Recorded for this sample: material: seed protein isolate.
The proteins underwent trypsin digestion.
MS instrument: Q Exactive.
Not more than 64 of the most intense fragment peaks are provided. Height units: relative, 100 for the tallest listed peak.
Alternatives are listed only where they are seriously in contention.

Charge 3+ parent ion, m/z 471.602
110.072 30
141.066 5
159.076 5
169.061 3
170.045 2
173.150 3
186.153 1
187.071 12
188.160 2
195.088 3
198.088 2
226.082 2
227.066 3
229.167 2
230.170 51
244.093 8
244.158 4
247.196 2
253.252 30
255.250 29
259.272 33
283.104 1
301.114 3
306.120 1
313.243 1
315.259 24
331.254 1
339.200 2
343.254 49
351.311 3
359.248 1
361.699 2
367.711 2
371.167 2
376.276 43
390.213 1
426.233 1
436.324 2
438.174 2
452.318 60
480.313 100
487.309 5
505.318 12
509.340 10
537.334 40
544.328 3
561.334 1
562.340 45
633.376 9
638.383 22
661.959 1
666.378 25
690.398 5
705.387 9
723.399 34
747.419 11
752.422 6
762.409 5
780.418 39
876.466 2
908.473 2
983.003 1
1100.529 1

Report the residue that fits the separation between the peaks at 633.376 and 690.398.
The spacing of 57.022 matches glycine (G), whose residue mass is 57.021.

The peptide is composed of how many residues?
The peptide is 10 residues long.

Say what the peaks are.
{"480.313": "b2+", "452.318": "a2+", "230.170": "intact tag", "343.254": "b1+", "562.340": "y3+", "376.276": "y1+", "537.334": "b3+", "780.418": "b6+", "723.399": "b5+", "110.072": "imm. H", "666.378": "b4+", "315.259": "a1+", "638.383": "a4+", "505.318": "y2+", "187.071": "int(GE)", "747.419": "y6+", "509.340": "a3+", "633.376": "y4+", "705.387": "b5-H2O+", "244.093": "int(GEG)", "752.422": "a6+", "487.309": "y2-H2O+", "762.409": "b6-H2O+", "159.076": "int(GE-CO)", "690.398": "y5+", "244.158": "y2-H2O++", "195.088": "int(HG)", "544.328": "y3-H2O+", "169.061": "int(GE-H2O)", "301.114": "int(GEGG)", "908.473": "b8+", "226.082": "int(GEG-H2O)", "876.466": "y7+", "359.248": "y1-NH3+", "426.233": "b7++"}

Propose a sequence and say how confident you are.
{"[TMT6plex]-IHGEGGAGEK[TMT6plex]": "near certain, 99%"}